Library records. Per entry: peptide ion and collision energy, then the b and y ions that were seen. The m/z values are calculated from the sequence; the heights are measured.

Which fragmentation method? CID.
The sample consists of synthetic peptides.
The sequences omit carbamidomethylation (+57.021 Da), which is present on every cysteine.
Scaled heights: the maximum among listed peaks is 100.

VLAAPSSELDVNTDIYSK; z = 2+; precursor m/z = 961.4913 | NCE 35
284.197   4 b3
355.234   6 b4
397.208   7 y3
510.292   4 y4
539.319   2 b6
625.319   4 y5
626.351   2 b7
726.367   5 y6
755.393   6 b8
784.378   100 y14^2
819.896   47 y15^2
840.410   20 y7
855.415   20 y16^2
868.477   6 b9
911.957   3 y17^2
939.478   16 y8
983.504   6 b10
1054.505   16 y9
1082.573   8 b11
1167.589   15 y10
1196.616   2 b12
1296.632   5 y11
1297.663   6 b13
1383.664   5 y12
1412.690   3 b14
1470.696   3 y13
1525.774   7 b15
1567.749   67 y14
1638.786   3 y15
1688.838   2 b16
1709.823   2 y16

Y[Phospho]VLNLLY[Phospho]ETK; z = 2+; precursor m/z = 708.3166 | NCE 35
248.160   1 y2
343.105   38 b2
377.203   11 y3
423.704   3 y6^2
456.189   31 b3
537.268   26 y8^2
570.232   25 b4
586.802   20 y9^2
620.233   77 y4
683.316   96 b5
733.317   100 y5
796.400   39 b6
846.401   61 y6
960.444   99 y7
1039.430   17 b7
1073.528   95 y8
1168.473   10 b8
1172.596   16 y9
1269.520   25 b9

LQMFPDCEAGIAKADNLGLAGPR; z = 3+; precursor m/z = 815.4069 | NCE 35
242.150   4 b2
373.190   5 b3
492.267   4 y10^2
520.259   5 b4
570.336   1 y6
591.833   2 y12^2
712.404   1 y15^2
797.463   4 y8
856.941   5 y17^2
914.455   3 y18^2
962.981   97 y19^2
1036.515   42 y20^2
1102.035   100 y21^2

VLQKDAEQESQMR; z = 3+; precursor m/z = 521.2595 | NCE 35
175.119   2 y1
213.160   12 b2
261.129   1 y4^2
306.159   5 y2
328.192   1 b6^2
341.218   3 b3
389.679   6 y6^2
392.714   3 b7^2
434.218   6 y3
454.201   3 y7^2
456.743   14 b8^2
469.313   1 b4
489.719   2 y8^2
547.233   1 y9^2
564.780   3 b10^2
584.340   1 b5
611.280   15 y10^2
628.810   4 b11^2
650.293   15 y5
655.377   3 b6
675.309   100 y11^2
694.330   2 b12^2
731.851   10 y12^2
778.351   4 y6
784.420   10 b7
912.479   2 b8

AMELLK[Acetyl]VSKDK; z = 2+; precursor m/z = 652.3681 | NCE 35
203.085   11 b2
262.140   28 y2
332.127   26 b3
373.724   6 y6^2
390.235   15 y3
414.238   2 b7^2
430.266   6 y7^2
445.212   24 b4
457.754   2 b8^2
477.267   54 y4
486.808   23 y8^2
521.802   30 b9^2
551.329   66 y9^2
558.296   24 b5
576.335   59 y5
579.315   8 b10^2
616.850   28 y10^2
728.401   39 b6
746.441   100 y6
827.470   31 b7
859.525   80 y7
914.502   14 b8
972.609   46 y8
1042.597   15 b9
1101.651   35 y9
1157.623   53 b10

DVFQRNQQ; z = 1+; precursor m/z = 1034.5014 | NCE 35
545.279   2 y4
646.331   8 b5
673.338   2 y5
760.374   6 b6
820.406   4 y6
888.432   13 b7
919.474   100 y7